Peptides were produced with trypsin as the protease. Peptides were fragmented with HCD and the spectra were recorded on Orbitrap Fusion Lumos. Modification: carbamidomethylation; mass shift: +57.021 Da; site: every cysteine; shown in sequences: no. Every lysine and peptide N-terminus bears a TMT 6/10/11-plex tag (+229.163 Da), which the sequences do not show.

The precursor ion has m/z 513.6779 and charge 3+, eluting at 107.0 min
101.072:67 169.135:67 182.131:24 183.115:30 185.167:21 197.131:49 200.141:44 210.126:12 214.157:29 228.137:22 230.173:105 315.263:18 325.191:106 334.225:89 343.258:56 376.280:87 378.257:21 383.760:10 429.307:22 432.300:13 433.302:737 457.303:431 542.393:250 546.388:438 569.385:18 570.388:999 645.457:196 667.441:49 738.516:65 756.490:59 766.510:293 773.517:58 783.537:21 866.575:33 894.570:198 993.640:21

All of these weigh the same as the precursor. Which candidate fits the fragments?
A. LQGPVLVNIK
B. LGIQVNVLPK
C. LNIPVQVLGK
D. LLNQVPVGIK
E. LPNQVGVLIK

The answer is C, LNIPVQVLGK. Matched b and y ions by option: 2 for A, 2 for B, 12 for C, 7 for D and 3 for E.

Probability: 99%
Peak labels:
101.072 imm. Q
169.135 internal-PV-CO
197.131 internal-PV
200.141 internal-NI-CO
228.137 internal-NI
230.173 whole tag
315.263 a1
325.191 internal-NIP
343.258 b1
376.280 y1
429.307 a2
433.302 y2
457.303 b2
542.393 a3
546.388 y3
570.388 b3
645.457 y4
667.441 b4
738.516 a5
756.490 y5-NH3
766.510 b5
773.517 y5
866.575 a6
894.570 b6
993.640 b7